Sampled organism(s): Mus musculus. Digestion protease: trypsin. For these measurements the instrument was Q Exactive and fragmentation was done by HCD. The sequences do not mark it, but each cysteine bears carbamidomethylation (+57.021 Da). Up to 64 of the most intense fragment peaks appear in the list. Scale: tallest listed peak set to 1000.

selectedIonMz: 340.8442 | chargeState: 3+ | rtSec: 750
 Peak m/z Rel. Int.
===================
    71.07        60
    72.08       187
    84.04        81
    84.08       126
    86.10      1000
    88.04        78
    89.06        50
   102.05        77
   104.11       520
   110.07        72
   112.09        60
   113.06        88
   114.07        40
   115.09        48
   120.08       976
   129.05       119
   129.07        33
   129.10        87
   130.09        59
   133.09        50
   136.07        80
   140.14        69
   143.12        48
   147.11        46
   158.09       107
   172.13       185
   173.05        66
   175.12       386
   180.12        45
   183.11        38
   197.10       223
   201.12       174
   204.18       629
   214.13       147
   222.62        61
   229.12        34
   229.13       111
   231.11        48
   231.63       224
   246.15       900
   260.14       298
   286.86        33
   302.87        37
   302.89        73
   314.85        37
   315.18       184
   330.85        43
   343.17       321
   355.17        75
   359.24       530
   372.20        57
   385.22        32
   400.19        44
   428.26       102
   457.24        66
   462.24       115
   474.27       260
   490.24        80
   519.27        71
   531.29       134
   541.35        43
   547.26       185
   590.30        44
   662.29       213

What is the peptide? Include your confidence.
  GREFGN[Deamidated]LAR (confidence 0.99)

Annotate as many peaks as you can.
mz,ion
175.12,y1
246.15,y2
359.24,y3
180.12,y3(2+)
474.27,y4
531.29,y5
214.13,b2
343.17,b3
490.24,b4
547.26,b5
662.29,b6
158.09,y1-NH3
229.13,y2-NH3
457.24,y4-NH3
197.10,b2-NH3
315.18,a3
462.24,a4
519.27,a5
173.05,internal GN[Deamidated]
201.12,internal N[Deamidated]L-CO
229.12,internal N[Deamidated]L
84.04,E-H2O immonium
86.10,L/I immonium
102.05,E immonium
112.09,R-NH3 immonium
120.08,F immonium

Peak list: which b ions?
b2, b3, b4, b5 and b6.

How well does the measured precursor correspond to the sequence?
The m/z should be 340.8456 in theory, so the error is -4.0 ppm.